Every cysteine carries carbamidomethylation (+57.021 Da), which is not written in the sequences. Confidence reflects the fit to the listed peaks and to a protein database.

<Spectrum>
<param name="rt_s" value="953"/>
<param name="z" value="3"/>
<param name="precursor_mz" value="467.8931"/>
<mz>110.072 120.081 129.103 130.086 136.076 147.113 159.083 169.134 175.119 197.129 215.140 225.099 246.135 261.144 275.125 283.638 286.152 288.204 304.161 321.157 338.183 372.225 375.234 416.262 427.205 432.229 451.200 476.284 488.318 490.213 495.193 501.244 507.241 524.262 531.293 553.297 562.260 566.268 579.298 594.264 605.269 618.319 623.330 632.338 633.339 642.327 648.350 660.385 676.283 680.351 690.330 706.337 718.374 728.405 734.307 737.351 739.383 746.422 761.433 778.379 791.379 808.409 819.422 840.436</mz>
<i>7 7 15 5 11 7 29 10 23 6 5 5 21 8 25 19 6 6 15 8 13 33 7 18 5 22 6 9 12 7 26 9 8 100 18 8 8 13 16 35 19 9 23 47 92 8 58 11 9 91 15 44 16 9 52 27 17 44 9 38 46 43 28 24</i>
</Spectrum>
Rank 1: GEHNGVQGVWYR (0.99)
Elemental formula: C62H88N20O18
Theoretical neutral mass: 1400.6585 Da
Explained intensity: 32%
Bond coverage: 7 of 11
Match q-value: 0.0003
Order taken from the database: G1-G5
Fragment matches:
110.072 → imm(H)
136.076 → imm(Y)
175.119 → y1+
321.157 → y2-NH3+
338.183 → y2+
495.193 → b5+
524.262 → y3+
566.268 → a6+
594.264 → b6+
623.330 → y4+
680.351 → y5+
791.379 → y6-NH3+
808.409 → y6+

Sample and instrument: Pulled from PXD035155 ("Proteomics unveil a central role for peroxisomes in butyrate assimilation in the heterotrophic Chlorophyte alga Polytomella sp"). Organism of origin: Polytomella sp. SAG 198.80. Recorded for this sample: strain: SAG 198.80; material: cells; medium: HBP medium with butyrate (1 gC/L); time: exponential growth phase. Protein cleavage by trypsin. Recorded on Q Exactive HF.